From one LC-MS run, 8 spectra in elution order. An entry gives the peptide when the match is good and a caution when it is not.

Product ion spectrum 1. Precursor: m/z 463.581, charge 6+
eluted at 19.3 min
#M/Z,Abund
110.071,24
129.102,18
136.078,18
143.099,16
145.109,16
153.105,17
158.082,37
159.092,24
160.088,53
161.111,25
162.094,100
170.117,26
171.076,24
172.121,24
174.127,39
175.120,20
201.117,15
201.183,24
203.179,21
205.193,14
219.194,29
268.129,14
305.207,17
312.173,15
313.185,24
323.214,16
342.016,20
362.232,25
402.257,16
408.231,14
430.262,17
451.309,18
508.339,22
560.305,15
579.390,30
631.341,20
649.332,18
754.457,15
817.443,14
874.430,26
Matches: unassigned

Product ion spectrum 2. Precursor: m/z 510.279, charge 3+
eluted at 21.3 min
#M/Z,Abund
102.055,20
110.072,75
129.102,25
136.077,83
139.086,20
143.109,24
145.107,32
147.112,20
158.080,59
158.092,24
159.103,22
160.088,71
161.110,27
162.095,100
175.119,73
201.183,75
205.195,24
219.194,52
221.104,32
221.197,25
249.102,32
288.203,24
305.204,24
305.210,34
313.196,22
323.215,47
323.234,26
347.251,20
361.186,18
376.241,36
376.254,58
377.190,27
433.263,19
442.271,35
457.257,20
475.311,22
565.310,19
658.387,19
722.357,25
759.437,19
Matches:
#1 [iTRAQ8plex]-HAEQTLQELR, 80%
Marked peaks:
E immonium: 102.055
H immonium: 110.072
y1-NH3: 158.092
y1: 175.119
y2: 288.203
whole tag: 305.210
b1: 442.271
y5: 658.387
y6: 759.437

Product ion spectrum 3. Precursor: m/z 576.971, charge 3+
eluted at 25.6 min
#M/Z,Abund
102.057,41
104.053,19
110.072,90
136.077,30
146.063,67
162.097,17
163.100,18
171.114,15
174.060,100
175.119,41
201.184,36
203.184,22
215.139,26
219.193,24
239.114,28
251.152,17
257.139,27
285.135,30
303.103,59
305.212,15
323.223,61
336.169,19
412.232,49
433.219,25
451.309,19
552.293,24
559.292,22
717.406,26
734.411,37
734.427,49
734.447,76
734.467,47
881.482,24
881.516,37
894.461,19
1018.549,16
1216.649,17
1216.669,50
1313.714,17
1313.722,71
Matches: no confident match

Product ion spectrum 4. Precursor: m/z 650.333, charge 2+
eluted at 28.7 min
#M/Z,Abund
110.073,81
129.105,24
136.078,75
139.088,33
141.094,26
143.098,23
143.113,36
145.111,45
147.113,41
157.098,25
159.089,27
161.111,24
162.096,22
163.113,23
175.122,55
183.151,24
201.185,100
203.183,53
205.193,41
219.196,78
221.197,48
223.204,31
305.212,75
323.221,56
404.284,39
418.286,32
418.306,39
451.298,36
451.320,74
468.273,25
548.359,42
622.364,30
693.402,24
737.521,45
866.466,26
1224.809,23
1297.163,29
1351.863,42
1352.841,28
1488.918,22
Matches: unassigned

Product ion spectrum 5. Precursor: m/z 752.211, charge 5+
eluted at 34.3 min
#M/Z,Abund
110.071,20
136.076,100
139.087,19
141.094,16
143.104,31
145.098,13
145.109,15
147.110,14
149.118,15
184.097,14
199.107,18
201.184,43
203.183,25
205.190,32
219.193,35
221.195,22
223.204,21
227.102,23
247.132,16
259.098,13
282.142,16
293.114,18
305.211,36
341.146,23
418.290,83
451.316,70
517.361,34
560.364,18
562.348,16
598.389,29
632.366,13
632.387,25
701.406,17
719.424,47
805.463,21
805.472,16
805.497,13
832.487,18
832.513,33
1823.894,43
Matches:
#1 [iTRAQ8plex]-EK[iTRAQ8plex]PEDSPSDDDVLIVYELTPTPEQK[iTRAQ8plex], 60%
Marked peaks:
Y immonium: 136.076
whole tag: 305.211
y1: 451.316
y2-NH3: 562.348
y4: 805.472
b11: 1823.894

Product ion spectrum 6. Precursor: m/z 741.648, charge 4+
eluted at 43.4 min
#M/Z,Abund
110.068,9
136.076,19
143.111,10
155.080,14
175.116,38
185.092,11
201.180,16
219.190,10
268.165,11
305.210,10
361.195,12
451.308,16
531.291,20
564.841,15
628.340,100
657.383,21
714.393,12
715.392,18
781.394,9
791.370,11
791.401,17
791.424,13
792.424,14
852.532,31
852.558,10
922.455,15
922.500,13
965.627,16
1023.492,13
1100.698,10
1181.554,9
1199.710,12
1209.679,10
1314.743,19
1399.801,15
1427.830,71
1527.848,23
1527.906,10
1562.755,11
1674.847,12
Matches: no reliable match

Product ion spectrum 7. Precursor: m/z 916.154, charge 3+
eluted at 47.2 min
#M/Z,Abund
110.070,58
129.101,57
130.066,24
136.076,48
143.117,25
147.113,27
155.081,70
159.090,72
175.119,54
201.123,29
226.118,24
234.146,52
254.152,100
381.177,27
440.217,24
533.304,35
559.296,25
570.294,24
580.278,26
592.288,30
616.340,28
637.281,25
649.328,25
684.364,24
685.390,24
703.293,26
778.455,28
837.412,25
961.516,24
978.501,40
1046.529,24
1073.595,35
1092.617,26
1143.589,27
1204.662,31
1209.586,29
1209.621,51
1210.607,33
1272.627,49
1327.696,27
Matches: none found

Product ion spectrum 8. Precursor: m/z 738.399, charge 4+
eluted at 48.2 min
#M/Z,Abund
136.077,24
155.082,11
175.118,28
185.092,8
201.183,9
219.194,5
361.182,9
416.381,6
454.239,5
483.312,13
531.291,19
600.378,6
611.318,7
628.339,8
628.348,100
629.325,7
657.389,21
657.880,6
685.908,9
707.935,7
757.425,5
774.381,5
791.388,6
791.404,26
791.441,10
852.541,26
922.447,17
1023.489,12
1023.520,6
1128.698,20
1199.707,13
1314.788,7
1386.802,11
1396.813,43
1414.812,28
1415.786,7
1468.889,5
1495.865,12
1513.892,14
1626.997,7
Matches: unidentified

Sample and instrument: Organism of origin: Felis catus. Cats were orally infected with Toxoplasma gondii PRU cysts or given PBS, and six organs were harvested on day 7 post-infection. iTRAQ 8-plex proteomics compared infected and control cats in each organ. Recorded for this sample: time: 7 days post-infection. Protein cleavage by trypsin. Mass spectrometer: TripleTOF 5600.